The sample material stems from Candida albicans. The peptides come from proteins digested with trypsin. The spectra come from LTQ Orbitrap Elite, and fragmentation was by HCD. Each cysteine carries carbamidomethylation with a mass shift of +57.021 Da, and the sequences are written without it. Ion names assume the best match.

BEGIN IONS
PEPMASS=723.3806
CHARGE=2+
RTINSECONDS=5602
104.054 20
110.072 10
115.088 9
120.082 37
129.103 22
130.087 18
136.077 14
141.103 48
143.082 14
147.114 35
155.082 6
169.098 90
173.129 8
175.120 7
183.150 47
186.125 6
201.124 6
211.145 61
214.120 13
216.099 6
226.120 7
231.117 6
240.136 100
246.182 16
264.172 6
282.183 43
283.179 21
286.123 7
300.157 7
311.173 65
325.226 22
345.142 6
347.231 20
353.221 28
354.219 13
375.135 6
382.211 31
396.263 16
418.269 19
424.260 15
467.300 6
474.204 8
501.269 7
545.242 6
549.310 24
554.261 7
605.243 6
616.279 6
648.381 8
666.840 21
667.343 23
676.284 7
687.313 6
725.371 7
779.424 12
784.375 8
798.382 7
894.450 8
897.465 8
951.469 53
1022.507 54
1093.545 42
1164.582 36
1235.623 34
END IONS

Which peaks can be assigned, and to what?
internal PAA 240.136; internal PA 169.098; internal PAAA 311.173; b2 211.145; y10 1022.507; y9 951.469; internal PA-CO 141.103; a2 183.150; b3 282.183; y11 1093.545; y12 1164.582; y1 147.114; y13 1235.623; internal PAAAA 382.211; b4 353.221; y5 549.310; b8 667.343; y1-H2O 129.103; a4 325.226; y14++ 666.840; immonium M 104.054; y3 347.231; y4 418.269; y1-NH3 130.087; a5 396.263; y2 246.182; b5 424.260; internal AA 143.082; internal AAA 214.120; y7 779.424; internal AA-CO 115.088; y6 648.381; y8 894.450; internal TV-CO 173.129; b9 798.382; internal TV 201.124; internal MV 231.117; internal AGDM 375.135; b3-H2O 264.172

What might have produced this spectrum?
LPAAAAGDMVMATVK (0.99)

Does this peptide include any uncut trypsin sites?
Missed cleavages: none.

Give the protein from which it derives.
Large ribosomal subunit protein uL14 (RPL23A, A0A1D8PPT5), residues 49 to 63.

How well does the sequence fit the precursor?
The calculated m/z comes out at 723.3782, for an error of +3.3 ppm.

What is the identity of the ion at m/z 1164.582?
The peak at m/z 1164.582 comes from y12, that is, the last 12 residues (AAAGDMVMATVK), charge 1+.